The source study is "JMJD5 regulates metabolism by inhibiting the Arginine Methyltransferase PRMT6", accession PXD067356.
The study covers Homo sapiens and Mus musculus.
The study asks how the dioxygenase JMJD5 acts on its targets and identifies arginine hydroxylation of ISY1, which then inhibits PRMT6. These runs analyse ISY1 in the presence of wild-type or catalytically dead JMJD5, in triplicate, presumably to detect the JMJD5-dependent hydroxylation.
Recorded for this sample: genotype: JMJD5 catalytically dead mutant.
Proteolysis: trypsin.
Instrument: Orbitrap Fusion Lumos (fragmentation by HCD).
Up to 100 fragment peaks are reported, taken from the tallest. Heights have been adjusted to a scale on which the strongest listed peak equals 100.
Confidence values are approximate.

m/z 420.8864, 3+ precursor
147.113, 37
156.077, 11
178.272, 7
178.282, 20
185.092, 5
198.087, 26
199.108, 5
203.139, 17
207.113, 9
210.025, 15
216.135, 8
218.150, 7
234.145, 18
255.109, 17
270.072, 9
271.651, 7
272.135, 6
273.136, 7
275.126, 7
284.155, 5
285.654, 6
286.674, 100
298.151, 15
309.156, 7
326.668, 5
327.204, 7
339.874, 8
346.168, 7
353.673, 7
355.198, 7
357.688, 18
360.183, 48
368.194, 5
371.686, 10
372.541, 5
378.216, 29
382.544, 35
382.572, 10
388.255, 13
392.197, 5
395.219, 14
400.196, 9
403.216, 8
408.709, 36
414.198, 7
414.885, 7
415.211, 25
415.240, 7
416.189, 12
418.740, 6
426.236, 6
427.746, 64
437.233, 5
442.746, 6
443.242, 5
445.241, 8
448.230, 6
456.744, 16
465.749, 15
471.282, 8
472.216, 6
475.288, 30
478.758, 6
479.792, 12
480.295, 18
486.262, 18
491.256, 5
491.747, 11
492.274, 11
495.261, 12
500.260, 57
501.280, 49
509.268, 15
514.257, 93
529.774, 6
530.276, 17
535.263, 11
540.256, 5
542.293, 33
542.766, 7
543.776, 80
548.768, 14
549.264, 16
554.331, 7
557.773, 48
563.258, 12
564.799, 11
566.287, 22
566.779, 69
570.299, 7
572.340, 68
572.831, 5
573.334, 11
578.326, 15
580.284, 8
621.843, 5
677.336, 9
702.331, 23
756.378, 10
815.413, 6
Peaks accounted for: [(147.113, "y1 +K"), (234.145, "y2 +S"), (445.241, "y4 +PN"), (542.293, "y5 +P"), (271.651, "y5(2+)"), (495.261, "y9(2+)"), (382.544, "y10(3+) +R"), (272.135, "b2 +DR"), (416.189, "b4 +SG"), (563.258, "b5 +F"), (360.183, "b6(2+) +R"), (408.709, "b7(2+) +P"), (514.257, "b9(2+) +PN"), (557.773, "b10(2+) +S"), (216.135, "y2-H2O"), (486.262, "y9-H2O(2+)"), (564.799, "y10-NH3(2+)"), (255.109, "b2-NH3"), (702.331, "b6-NH3"), (400.196, "b7-NH3(2+)"), (448.230, "b8-H2O(2+)"), (548.768, "b10-H2O(2+)"), (549.264, "b10-NH3(2+)"), (535.263, "a5"), (414.885, "precursor-H2O(3+)"), (415.211, "precursor-NH3(3+)"), (309.156, "int(PPN)")]
Likeliest peptide: DRSGFRPPNSK
Estimated confidence: 99%
Formula: C53H85N19O17 | Monoisotopic mass: 1259.6371 Da | Explained intensity: 33% | Backbone bonds with an ion: 8 of 10 | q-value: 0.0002 | Protein match: Trinucleotide repeat-containing gene 6B protein (TNRC6B, Q9UPQ9) | Location: 1114-1124 | Organism: Homo sapiens | Order not shown by the fragments: S3-G4, P8-N9